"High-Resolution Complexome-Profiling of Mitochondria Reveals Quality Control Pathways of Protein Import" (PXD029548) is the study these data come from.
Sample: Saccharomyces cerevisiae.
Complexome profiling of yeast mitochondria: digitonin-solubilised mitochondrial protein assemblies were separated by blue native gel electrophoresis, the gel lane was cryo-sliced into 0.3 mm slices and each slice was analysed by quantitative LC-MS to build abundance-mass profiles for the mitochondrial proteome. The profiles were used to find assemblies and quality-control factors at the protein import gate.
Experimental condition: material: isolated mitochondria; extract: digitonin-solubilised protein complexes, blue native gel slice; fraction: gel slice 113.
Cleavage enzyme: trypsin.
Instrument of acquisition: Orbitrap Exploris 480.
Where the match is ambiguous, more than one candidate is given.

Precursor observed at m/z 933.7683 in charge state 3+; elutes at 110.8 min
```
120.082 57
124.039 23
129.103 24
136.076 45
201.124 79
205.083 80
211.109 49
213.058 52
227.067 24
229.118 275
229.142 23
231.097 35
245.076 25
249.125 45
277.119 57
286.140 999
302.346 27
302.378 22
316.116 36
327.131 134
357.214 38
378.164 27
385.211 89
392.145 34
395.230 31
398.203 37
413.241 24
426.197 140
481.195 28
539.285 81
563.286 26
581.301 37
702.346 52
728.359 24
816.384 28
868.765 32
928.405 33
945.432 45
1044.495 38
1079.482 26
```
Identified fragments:
y2 +DA: 205.083
y4 +FE: 481.195
y10: 1079.482
b2 +(fo)-TV: 229.118
b3 +G: 286.140
b4 +V: 385.211
y3-H2O: 316.116
b2-H2O: 211.109
a2: 201.124
a4: 357.214
int. ED-H2O: 227.067
int. TE: 231.097
int. ED: 245.076
int. EF-CO: 249.125
int. EF: 277.119
int. PND: 327.131
int. TEF: 378.164
int. FED: 392.145
int. PTLT: 413.241
int. VPND: 426.197
int. PNDVL: 539.285
int. PNDVLY: 702.346
imm F: 120.082
imm Y: 136.076
Top candidate: (fo)-TVGVPNDVLYNEVYEGPTLTEFEDA (low)
Measured neutral mass: 2798.283 Da